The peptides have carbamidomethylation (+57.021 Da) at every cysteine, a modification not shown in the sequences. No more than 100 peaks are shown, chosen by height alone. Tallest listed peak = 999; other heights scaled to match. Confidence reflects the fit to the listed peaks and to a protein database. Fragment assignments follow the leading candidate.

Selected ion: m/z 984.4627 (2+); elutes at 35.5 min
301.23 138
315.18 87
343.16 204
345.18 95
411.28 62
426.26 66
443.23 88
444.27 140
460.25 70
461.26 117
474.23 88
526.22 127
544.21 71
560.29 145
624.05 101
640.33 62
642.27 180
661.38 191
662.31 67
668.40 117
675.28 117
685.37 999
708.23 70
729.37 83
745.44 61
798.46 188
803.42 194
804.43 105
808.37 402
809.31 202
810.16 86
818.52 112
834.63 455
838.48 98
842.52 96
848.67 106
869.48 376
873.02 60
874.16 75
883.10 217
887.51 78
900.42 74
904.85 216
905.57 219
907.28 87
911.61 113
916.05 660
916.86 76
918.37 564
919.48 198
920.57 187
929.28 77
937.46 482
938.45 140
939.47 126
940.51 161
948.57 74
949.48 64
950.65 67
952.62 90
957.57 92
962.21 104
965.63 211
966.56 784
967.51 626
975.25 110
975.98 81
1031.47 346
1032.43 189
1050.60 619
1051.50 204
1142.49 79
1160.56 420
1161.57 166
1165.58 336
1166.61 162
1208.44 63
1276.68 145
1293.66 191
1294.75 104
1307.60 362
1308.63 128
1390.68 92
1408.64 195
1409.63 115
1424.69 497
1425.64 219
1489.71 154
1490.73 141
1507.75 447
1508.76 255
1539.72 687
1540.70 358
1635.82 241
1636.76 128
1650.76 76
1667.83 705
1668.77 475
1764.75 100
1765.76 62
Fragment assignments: 461.26 -> y4, 560.29 -> y5 +V, 661.38 -> y6 +T, 808.37 -> y7 +F, 937.46 -> y8 +E, 1050.60 -> y9 +I, 1165.58 -> y10 +D, 1293.66 -> y11 +Q, 1424.69 -> y12 +M, 1539.72 -> y13 +D, 1667.83 -> y14 +K, 834.63 -> y14(2+), 916.05 -> y15(2+) +Y, 301.23 -> b2 +HY, 544.21 -> b4 +KD, 675.28 -> b5 +M, 803.42 -> b6 +Q, 918.37 -> b7 +D, 1031.47 -> b8 +I, 1160.56 -> b9 +E, 1307.60 -> b10 +F, 1408.64 -> b11 +T, 1507.75 -> b12 +V, 1635.82 -> b13 +Q, 818.52 -> b13(2+), 1764.75 -> b14 +E, 883.10 -> b14(2+), 911.61 -> b15(2+) +G, 315.18 -> y3-H2O, 443.23 -> y4-H2O, 444.27 -> y4-NH3, 460.25 -> y8-H2O(2+), 1650.76 -> y14-NH3, 411.28 -> b3-H2O, 526.22 -> b4-H2O, 900.42 -> b7-H2O, 1142.49 -> b9-H2O, 1390.68 -> b11-H2O, 1489.71 -> b12-H2O, 662.31 -> y6 iso1, 804.43 -> b6 iso1, 809.31 -> y7 iso1, 938.45 -> y8 iso1, 1032.43 -> b8 iso1, 1051.50 -> y9 iso1, 1161.57 -> b9 iso1, 1166.61 -> y10 iso1, 1294.75 -> y11 iso1, 1308.63 -> b10 iso1, 1409.63 -> b11 iso1, 1425.64 -> y12 iso1, 1490.73 -> b12-H2O iso1, 1508.76 -> b12 iso1, 1540.70 -> y13 iso1, 1636.76 -> b13 iso1, 1668.77 -> y14 iso1, 1765.76 -> b14 iso1
Assignment: HYKDMQDIEFTVQEGK - 99%
Modifications: none | Elemental formula: C86H130N22O29S | Monoisotopic mass: 1966.9095 Da | Precursor error: +0.7 ppm | Bonds covered: 15 of 15 | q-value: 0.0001 | Source protein: pyruvate, phosphate dikinase (CHLRE_17g734548v5, A0A2K3CR97) | Position in protein: 397-412 | Order not shown by the fragments: none

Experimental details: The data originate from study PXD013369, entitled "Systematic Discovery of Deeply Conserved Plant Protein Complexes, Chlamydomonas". The sample originates from Chlamydomonas reinhardtii. Co-fractionation mass spectrometry (CF-MS) of Chlamydomonas reinhardtii native protein extracts, used to find conserved plant protein complexes. Whole-organism extract of strain UTEX 90 was separated by size exclusion and by ion exchange chromatography. An attempted nuclear extract of the cell-wall-less strain UTEX 2337 was separated by size exclusion. Each fraction was analysed by LC-MS/MS. Experimental condition: run type: fraction series; material: whole cells; fraction: 50. Protein cleavage by trypsin. Fragmentation by CID. Low-resolution MS/MS; allow 0.5 m/z on fragment masses.